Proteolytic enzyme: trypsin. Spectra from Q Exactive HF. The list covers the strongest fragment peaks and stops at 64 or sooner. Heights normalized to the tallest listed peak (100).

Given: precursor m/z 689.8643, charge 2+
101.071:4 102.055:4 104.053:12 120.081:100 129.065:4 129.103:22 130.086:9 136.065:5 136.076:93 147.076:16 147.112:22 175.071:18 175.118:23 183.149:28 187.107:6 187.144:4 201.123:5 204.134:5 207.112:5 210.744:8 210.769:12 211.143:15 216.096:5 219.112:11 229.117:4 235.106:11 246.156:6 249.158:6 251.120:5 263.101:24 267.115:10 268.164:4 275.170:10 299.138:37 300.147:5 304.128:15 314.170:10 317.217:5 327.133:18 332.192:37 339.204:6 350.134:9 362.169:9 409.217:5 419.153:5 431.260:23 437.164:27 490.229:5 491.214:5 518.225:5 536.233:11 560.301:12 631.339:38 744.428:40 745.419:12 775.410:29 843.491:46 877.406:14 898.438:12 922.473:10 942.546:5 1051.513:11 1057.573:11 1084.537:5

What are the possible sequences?
SSFDVVLAEVGGAK - firm, 99%

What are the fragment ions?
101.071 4 internal-GA-CO
102.055 4 imm E
104.053 12 ?
120.081 100 imm F
129.065 4 internal-GA
129.103 22 y1-H2O
130.086 9 y1-NH3
136.065 5 ?
136.076 93 ?
147.076 16 a2
147.112 22 y1
175.071 18 b2
175.118 23 ?
183.149 28 ?
187.107 6 ?
187.144 4 ?
201.123 5 y2-NH3
204.134 5 ?
207.112 5 internal-SF-CO
210.744 8 ?
210.769 12 ?
211.143 15 ?
216.096 5 ?
219.112 11 ?
229.117 4 internal-EV
235.106 11 internal-SF
246.156 6 ?
249.158 6 ?
251.120 5 ?
263.101 24 internal-FD
267.115 10 ?
268.164 4 ?
275.170 10 y3
299.138 37 ?
300.147 5 ?
304.128 15 b3-H2O
314.170 10 internal-DVV
317.217 5 ?
327.133 18 ?
332.192 37 y4
339.204 6 ?
350.134 9 internal-SFD
362.169 9 internal-FDV
409.217 5 ?
419.153 5 b4-H2O
431.260 23 y5
437.164 27 b4
490.229 5 ?
491.214 5 ?
518.225 5 b5-H2O
536.233 11 b5
560.301 12 y6
631.339 38 y7
744.428 40 y8
745.419 12 y8 isotope
775.410 29 ?
843.491 46 y9
877.406 14 ?
898.438 12 ?
922.473 10 ?
942.546 5 ?
1051.513 11 ?
1057.573 11 y11
1084.537 5 ?

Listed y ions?
y1, y3, y4, y5, y6, y7, y8, y9 and y11.

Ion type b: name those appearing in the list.
b2, b4 and b5.